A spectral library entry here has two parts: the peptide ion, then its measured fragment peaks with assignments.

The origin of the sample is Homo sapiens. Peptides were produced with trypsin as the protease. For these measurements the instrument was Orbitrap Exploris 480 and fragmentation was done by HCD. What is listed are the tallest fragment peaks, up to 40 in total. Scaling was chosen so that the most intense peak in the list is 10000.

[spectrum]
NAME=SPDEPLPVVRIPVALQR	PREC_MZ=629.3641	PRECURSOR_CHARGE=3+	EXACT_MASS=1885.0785
[120.080, 482]
[129.102, 584]
[136.075, 296]
[147.112, 291]
[157.097, 1942] (a2)
[172.582, 174]
[173.128, 438]
[175.119, 797] (y1)
[183.148, 592] (internal-PL-CO)
[185.092, 1401] (b2)
[187.143, 197]
[197.128, 221] (internal-PV)
[201.122, 307]
[211.143, 364] (internal-PL)
[213.086, 1516] (internal-PD)
[217.081, 240] (internal-DE-CO)
[245.075, 279] (internal-DE)
[282.107, 764] (b3-H2O)
[300.118, 2050] (b3)
[342.129, 1064] (internal-PDE)
[401.165, 487] (a4)
[411.150, 242] (b4-H2O)
[429.159, 836] (b4)
[600.350, 270] (y16^3+)
[600.687, 367] (y16^3+ 13C)
[615.882, 474] (y11-NH3^2+)
[624.399, 2900] (y11^2+)
[680.937, 719] (y12^2+)
[683.422, 641] (y6)
[721.956, 195]
[729.467, 10000] (y13^2+)
[784.985, 655] (y14-H2O^2+)
[793.988, 2272] (y14^2+)
[796.495, 251] (y7)
[842.486, 274]
[843.000, 335]
[851.503, 2908] (y15^2+)
[900.016, 190]
[900.535, 174]
[1230.753, 557] (y11-NH3)
Estimated probability: 0.99